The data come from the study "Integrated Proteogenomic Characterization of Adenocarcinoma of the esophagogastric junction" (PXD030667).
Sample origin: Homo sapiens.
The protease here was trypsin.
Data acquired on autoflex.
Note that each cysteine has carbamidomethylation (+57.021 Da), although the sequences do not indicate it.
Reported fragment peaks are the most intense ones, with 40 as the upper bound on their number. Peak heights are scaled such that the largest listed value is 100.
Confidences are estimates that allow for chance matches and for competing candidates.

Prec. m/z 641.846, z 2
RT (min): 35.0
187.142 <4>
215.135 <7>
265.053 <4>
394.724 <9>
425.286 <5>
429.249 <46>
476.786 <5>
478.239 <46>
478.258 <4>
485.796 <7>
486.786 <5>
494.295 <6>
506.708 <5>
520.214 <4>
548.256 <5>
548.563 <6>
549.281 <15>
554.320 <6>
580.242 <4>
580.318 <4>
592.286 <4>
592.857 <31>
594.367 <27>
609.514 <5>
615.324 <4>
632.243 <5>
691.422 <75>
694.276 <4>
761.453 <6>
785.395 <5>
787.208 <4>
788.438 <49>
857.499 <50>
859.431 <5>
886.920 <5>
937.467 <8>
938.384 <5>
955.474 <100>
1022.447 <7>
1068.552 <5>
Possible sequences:
1. TLIPS(+79.97)PPPRPK: 90%
PTMs: phosphorylation on S5; Elemental formula: C56H96N15O17P; Share of listed intensity explained: 68%; Bonds covered: 4 of 10; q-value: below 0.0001; Protein: ADP-ribosylation factor-binding protein GGA3 (GGA3, Q9NZ52); Residues: 155-165; Organism: Homo sapiens; Residues whose order the peaks leave open: T1-L2, P4-S5, P7-K11
Peak identities: {"a2": 187.142, "b2": 215.135, "y8-H3PO4 2+": 429.249, "y8 2+": 478.239, "y9-H3PO4 2+": 485.796, "b5-H3PO4": 494.295, "prec-H3PO4 2+": 592.857, "y5": 594.367, "y6": 691.422, "y8-H3PO4": 857.499, "y8-H2O": 937.467, "y8": 955.474, "y9": 1068.552}